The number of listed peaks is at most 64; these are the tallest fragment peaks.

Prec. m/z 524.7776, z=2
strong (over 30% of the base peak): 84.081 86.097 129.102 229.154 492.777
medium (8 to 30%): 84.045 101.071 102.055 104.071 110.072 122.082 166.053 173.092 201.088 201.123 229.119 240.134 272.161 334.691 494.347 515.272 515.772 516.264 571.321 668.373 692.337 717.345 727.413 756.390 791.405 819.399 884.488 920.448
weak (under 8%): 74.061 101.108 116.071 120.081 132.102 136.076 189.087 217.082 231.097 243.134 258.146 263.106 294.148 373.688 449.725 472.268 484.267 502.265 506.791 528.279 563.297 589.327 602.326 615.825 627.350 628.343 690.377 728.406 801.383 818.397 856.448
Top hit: KEVEQLRM[+15.9949]
Conf.: 99%
Alternatives: none
Mods: oxidation on M8
Formula: C43H77N13O15S
Intensity explained: 41%
Bonds covered: 5 of 7
Protein: RNA-binding protein FXR1 (FXR1, P51114)
Protein positions: 359-366
Protein's organism: Homo sapiens
Fragment matches:
  84.045 imm(E-H2O)
  84.081 imm(K-NH3)
  86.097 imm(L/I)
  101.071 imm(Q)
  101.108 a1+
  102.055 imm(E)
  166.053 y1+
  240.134 b2-H2O+
  258.146 b2+
  492.777 parent-CH4SO++
  515.772 parent-H2O++
  516.264 parent-NH3++
  563.297 y4+
  628.343 y5-CH4SO+
  692.337 y5+
  727.413 y6-CH4SO+
  791.405 y6+
  856.448 y7-CH4SO+
  920.448 y7+
Another precursor seems to contribute: REIEVEKM[+15.9949] [z=2] - y2+ 294.148, b4+ 528.279, b5+ 627.350, b6+ 756.390, b7+ 884.488

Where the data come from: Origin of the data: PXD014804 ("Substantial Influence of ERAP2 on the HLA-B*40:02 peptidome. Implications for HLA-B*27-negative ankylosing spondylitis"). Sample organism: Homo sapiens. Data were acquired on peptides that had not been treated with a protease. These are HCD spectra acquired on Q Exactive.